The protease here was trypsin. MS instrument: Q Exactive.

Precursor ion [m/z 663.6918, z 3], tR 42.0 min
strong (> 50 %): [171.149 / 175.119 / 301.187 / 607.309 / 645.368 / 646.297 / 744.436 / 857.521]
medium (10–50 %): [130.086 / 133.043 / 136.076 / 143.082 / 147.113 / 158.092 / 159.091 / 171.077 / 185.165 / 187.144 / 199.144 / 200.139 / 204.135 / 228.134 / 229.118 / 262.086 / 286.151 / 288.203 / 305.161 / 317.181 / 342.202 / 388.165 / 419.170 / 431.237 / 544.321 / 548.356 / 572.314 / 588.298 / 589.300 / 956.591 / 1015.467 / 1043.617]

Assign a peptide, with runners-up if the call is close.
VVSSSGTQEASVLVTIQQR
Posterior probability: 99%

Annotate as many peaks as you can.
175.119 is y1; 744.436 is y6; 645.368 is y5; 171.149 is a2; 857.521 is y7; 199.144 is b2; 544.321 is y4; 431.237 is y3; 158.092 is y1-NH3; 1015.467 is b11-H2O; 1043.617 is y9; 956.591 is y8; 286.151 is y2-NH3